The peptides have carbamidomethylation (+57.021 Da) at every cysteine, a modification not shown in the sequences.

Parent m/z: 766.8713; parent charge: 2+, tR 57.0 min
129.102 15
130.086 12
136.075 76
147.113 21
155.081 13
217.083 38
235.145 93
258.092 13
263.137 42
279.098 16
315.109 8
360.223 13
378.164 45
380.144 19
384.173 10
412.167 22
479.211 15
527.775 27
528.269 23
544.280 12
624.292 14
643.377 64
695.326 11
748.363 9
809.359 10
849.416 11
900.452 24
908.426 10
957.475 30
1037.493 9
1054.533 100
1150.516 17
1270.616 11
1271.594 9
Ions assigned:
* 147.113 = y1
* 360.223 = y3
* 643.377 = y6
* 900.452 = y8
* 957.475 = y9
* 1054.533 = y10
* 527.775 = y10^2
* 1270.616 = y12
* 263.137 = b2
* 378.164 = b3
* 479.211 = b4
* 129.102 = y1-H2O
* 130.086 = y1-NH3
* 1037.493 = y10-NH3
* 235.145 = a2
* 155.081 = PG internal
* 217.083 = DT internal
* 258.092 = PC internal
* 279.098 = YD internal
* 315.109 = GPC internal
* 380.144 = YDT internal
* 412.167 = PGPC internal
* 136.075 = imm. Y
Call: VYDTPGPCPSVNVK
Confidence: 99%
Formula: C67H105N17O22S
Error: -3.9 ppm
Explained intensity: 84%
Bonds covered: 8 of 13
Protein: Titin (Ttn, A0A8I5ZUN3)
Residues: 29859-29872
Taxon: Rattus norvegicus
Precursor neutral mass: 1531.728 Da

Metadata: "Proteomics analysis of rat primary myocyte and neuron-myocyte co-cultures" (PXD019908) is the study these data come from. The sample was taken from Rattus norvegicus. The study asks how sympathetic neurons affect cardiomyocyte network dynamics and conduction, using neonatal rat cardiomyocyte monocultures and sympathetic stellate neuron–cardiomyocyte co-cultures. Label-free proteomics compared co-cultures with myocyte monocultures. Only the co-culture runs are in this set. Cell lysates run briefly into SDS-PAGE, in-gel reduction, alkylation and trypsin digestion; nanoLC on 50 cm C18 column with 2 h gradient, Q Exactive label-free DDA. The proteins were cleaved with trypsin. Acquired on Q Exactive.